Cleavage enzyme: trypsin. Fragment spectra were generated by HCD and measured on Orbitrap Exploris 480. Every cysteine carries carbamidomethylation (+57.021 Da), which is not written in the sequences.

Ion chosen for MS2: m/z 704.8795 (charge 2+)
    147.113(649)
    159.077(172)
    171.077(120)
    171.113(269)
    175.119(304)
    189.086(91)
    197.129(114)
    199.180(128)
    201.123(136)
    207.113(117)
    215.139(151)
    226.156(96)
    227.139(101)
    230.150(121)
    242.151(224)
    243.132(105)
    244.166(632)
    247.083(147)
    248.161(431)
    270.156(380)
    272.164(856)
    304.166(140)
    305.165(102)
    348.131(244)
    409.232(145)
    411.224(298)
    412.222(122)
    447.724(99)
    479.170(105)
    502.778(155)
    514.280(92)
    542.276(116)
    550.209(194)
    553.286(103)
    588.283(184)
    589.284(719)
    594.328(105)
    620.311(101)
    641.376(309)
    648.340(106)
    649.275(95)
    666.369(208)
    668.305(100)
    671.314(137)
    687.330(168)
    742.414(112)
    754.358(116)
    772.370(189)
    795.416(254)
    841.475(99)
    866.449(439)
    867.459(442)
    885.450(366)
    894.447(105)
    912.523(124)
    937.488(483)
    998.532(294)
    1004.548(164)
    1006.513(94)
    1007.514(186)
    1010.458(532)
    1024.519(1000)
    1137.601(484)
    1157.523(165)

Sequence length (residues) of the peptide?
A total of 12 residues.

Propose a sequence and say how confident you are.
LGAYHETLIYTK
Posterior probability: 0.99

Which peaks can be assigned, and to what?
147.113 y(1)+, 248.161 y(2)+, 885.450 b(8)+, 411.224 y(3)+, 998.532 b(9)+, 171.113 b(2)+, 242.151 b(3)+, 772.370 b(7)+, 1004.548 y(8)+, 502.778 y(8)++, 671.314 b(6)+, 230.150 y(2)-H2O+, 754.358 b(7)-H2O+, 542.276 b(5)+, 648.340 y(11)++, 514.280 a(5)+

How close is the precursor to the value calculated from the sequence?
Error +3.3 ppm vs. calculated m/z 704.8772.